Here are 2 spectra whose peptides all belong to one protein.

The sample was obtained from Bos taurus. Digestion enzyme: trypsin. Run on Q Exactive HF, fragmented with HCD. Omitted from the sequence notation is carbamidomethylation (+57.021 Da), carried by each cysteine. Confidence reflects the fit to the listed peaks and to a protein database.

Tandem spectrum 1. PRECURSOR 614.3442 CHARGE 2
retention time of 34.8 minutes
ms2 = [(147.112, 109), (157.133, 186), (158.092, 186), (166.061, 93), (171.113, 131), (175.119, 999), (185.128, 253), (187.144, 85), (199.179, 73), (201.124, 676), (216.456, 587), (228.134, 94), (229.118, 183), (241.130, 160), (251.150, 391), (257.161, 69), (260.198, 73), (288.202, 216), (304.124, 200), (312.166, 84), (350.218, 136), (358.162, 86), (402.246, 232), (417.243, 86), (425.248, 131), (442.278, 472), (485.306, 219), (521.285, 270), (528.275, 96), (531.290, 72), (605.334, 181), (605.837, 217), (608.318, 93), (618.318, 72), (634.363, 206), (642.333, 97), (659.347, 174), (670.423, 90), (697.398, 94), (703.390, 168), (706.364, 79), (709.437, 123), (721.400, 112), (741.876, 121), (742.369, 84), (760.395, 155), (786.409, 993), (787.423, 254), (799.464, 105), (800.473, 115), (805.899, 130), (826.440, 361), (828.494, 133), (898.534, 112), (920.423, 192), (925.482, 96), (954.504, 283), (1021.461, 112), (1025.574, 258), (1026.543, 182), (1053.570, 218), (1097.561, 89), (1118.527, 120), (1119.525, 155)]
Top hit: IATRPASEQVR, confident
Annotated peaks:
y1: 175.119
y7: 786.409
b4: 442.278
b8: 826.440
b9: 954.504
a10: 1025.574
b2: 185.128
y3: 402.246
b10: 1053.570
precursor-NH3++: 605.837
a2: 157.133
y1-NH3: 158.092
y9-NH3: 1026.543
precursor-H2O++: 605.334
b4-NH3: 425.248
y8-NH3: 925.482
internal QV: 228.134
b7: 697.398
y10-NH3: 1097.561
y5: 618.318
y4: 531.290
y2-NH3: 257.161

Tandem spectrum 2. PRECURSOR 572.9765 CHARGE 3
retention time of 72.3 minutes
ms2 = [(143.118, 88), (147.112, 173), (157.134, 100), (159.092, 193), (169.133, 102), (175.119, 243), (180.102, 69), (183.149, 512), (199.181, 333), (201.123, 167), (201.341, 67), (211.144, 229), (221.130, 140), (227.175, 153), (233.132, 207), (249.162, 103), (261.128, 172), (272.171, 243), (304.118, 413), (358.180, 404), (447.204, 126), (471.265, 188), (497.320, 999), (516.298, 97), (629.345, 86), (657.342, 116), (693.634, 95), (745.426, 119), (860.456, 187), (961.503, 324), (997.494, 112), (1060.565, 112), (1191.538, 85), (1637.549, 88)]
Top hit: PLM[Oxidation]IWVTDTFPKPR, confident
Annotated peaks:
y4: 497.320
a2: 183.149
b3: 358.180
y8: 961.503
y1: 175.119
y2: 272.171
b2: 211.144
internal LM[Oxidation]-CO: 233.132
W immonium: 159.092
b4: 471.265
y7: 860.456
internal LM[Oxidation]: 261.128
internal VT: 201.123
internal M[Oxidation]IW: 447.204
y6: 745.426
b5: 657.342
y9: 1060.565
y4++: 249.162
a5: 629.345

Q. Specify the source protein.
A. Immunoglobulin superfamily member 1 (IGSF1, A0AAA9SNC4).

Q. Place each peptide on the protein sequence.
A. IATRPASEQVR (674-684), PLMIWVTDTFPKPR (1001-1014).

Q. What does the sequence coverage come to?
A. Sequence coverage: 25/1378 residues, 2%.